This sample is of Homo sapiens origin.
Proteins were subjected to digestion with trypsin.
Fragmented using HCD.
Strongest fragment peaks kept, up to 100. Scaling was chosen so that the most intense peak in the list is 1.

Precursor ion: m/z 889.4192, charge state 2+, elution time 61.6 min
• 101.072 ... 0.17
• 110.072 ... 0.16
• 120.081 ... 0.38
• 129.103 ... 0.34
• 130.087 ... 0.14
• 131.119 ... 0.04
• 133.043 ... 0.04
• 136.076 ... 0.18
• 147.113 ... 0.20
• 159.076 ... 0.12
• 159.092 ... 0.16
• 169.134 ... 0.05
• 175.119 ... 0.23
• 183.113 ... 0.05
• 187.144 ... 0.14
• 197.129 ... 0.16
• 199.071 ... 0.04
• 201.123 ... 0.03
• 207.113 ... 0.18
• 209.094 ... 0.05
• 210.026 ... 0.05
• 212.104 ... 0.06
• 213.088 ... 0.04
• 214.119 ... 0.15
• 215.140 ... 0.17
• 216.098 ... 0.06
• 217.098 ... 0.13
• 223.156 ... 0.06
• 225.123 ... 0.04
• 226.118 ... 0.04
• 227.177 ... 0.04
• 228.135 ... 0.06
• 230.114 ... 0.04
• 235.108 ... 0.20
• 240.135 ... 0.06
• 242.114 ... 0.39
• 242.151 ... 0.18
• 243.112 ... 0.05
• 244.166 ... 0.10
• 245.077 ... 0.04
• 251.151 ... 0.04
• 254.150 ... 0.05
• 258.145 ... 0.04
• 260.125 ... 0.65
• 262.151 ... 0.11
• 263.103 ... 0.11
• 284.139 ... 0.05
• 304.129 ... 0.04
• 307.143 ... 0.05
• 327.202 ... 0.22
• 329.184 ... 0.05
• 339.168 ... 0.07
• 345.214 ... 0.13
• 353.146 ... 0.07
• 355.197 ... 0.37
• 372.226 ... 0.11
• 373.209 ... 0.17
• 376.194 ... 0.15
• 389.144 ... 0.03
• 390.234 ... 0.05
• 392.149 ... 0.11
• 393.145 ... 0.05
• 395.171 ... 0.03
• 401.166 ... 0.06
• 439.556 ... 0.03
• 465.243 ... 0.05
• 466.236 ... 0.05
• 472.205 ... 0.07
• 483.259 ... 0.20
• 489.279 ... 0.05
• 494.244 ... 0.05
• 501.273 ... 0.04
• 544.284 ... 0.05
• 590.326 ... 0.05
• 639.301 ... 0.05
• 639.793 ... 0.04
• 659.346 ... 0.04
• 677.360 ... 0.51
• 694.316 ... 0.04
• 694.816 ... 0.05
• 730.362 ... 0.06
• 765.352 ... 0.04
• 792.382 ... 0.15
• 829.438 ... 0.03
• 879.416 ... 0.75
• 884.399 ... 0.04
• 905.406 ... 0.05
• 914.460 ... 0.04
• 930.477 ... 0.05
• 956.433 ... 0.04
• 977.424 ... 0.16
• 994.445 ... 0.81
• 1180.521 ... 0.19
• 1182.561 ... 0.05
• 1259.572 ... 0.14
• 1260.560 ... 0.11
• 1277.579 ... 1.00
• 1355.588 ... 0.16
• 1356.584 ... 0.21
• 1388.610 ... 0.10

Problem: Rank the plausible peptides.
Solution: TGTLQPWN(deam)SDSTLNSR - 0.99

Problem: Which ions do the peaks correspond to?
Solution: 101.07 is Q immonium, 159.08 is b2+, 159.09 is W immonium, 175.12 is y1+, 187.14 is int(TL-CO), 197.13 is int(TL-H2O), 215.14 is int(TL), 226.12 is int(QP), 228.14 is int(LN), 242.11 is b3-H2O+, 242.15 is int(LQ), 260.13 is b3+, 262.15 is y2+, 284.14 is int(PW), 329.18 is int(TLN), 345.21 is a4+, 355.20 is b4-H2O+, 373.21 is b4+, 376.19 is y3+, 389.14 is int(WN(deam)S), 483.26 is b5-H2O+, 489.28 is y4+, 590.33 is y5+, 659.35 is y6-H2O+, 677.36 is y6+, 694.32 is y12-H2O++, 694.82 is y12-H2O++ M+1, 792.38 is y7+, 879.42 is y8+, 977.42 is y9-NH3+, 994.45 is y9+, 1180.52 is y10+, 1259.57 is y11-H2O+, 1260.56 is y11-NH3+, 1277.58 is y11+, 1388.61 is y12-NH3+

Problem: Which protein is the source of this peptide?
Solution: Rac GTPase-activating protein 1 (RACGAP1, Q9H0H5), residues 249 to 264.

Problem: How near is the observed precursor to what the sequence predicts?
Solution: With a calculated m/z of 889.4212, the error comes to -2.3 ppm.